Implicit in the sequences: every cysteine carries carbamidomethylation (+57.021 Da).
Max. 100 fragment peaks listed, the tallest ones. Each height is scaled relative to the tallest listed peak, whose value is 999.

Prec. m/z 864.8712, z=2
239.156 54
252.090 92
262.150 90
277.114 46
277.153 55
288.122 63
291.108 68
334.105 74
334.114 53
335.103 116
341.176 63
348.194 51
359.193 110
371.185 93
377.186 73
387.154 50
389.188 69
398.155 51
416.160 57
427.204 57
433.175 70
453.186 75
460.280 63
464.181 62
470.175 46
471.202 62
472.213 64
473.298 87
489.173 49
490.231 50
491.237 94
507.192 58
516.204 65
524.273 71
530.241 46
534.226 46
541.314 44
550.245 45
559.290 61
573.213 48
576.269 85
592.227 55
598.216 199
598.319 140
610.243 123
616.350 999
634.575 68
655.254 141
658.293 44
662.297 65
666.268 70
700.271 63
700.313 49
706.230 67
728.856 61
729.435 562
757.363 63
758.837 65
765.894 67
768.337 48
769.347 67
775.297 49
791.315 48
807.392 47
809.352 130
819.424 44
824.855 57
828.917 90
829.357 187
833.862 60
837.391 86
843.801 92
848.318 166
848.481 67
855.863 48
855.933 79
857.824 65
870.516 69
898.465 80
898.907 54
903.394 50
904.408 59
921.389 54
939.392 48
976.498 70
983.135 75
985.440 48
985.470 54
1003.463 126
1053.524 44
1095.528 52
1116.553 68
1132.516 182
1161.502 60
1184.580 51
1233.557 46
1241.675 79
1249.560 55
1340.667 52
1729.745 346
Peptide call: M[+15.9949]GEYTYSLLMM[+15.9949]DSR - 0.60 or M[+15.9949]GEYTYSLLM[+15.9949]MDSR - 0.30
From protein: Uncharacterized protein (CCNA_01480, A0A0H3C815) | Protein positions: 104-117 | Taxon: Caulobacter vibrioides | Measured neutral mass: 1727.728 Da
Labelled peaks for the first candidate:
262.150 y2
655.254 y5
768.337 y6
334.105 b3
598.216 b5
848.318 b7
507.192 y4-NH3
855.863 prec-H2O(2+)

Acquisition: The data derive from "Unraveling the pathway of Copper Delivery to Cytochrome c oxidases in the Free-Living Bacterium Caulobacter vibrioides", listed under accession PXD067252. The analysed material came from Caulobacter vibrioides NA1000. Experimental condition: strain: NA1000; material: whole cells. Digested with trypsin. Which instrument? timsTOF Pro.